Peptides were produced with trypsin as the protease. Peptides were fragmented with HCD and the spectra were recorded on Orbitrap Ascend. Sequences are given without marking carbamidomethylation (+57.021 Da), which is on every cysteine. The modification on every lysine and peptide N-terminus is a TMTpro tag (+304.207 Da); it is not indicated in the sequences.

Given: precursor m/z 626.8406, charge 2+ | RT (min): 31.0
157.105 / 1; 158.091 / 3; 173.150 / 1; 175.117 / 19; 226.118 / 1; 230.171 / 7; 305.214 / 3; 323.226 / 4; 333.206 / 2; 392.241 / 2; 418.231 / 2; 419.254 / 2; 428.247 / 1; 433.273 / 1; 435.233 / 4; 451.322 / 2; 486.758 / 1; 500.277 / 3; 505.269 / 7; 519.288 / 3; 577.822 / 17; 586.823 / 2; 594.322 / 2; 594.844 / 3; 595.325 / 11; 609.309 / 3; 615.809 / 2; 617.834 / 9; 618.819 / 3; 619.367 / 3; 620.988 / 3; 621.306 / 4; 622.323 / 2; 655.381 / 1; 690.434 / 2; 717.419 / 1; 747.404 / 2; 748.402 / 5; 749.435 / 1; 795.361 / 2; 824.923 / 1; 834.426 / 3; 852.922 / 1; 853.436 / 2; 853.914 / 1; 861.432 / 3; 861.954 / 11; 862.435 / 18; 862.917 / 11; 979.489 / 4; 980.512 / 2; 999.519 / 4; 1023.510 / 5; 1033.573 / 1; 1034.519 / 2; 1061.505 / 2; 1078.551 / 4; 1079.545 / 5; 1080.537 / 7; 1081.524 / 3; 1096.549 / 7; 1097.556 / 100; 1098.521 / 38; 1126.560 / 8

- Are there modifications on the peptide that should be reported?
  The answer is no.

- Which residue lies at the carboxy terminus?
  Arginine, symbol R.

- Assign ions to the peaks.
  175.117  y1
418.231  y4
505.269  y5
747.404  y7
834.426  y8
419.254  b1
619.367  b3
748.402  b4
979.489  b7
1078.551  b8
157.105  y1-H2O
158.091  y1-NH3
617.834  precursor-H2O 2+
305.214  tag ion

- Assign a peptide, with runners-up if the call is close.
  {"NSLESSGVR": 0.99}